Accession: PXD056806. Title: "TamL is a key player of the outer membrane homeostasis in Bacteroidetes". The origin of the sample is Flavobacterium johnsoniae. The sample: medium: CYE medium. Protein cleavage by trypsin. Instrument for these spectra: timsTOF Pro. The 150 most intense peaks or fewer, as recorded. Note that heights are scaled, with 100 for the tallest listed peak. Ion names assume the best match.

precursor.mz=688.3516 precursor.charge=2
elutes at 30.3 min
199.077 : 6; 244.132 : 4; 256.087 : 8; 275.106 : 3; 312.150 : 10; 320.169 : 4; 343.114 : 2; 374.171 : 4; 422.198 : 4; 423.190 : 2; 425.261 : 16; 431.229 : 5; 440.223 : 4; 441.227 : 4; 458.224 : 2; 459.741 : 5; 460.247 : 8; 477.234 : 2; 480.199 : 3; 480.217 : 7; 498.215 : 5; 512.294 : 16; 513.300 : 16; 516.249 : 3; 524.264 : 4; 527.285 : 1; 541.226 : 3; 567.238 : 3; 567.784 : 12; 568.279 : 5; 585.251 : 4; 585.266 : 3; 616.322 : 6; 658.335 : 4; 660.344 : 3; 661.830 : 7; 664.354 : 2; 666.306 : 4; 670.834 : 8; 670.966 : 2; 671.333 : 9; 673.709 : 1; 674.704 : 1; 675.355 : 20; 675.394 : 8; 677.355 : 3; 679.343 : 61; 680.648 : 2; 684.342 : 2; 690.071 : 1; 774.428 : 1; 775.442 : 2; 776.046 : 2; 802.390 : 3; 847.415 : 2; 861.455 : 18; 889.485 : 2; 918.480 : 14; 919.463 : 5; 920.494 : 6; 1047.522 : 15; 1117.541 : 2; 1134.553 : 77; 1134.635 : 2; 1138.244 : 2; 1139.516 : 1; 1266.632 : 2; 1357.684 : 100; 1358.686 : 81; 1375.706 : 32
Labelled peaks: y3 425.261 | y4 512.294 | y5 675.355 | y6 774.428 | y7 861.455 | y7++ 431.229 | y8 918.480 | y8++ 459.741 | y9 1047.522 | y9++ 524.264 | y10 1134.553 | y10++ 567.784 | b4 458.224 | y5-NH3 658.335 | y10-NH3 1117.541 | b3-NH3 312.150 | b5-NH3 498.215 | b6-NH3 585.251 | precursor-H2O++ 679.343
Ranked matches:
- QISEGSVYSHIR (confidence 99%)
Modifications: none
Calculated monoisotopic mass: 1374.6892 Da
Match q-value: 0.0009
Measured neutral mass: 1374.689 Da
Peptide ends: one end was not made by the enzyme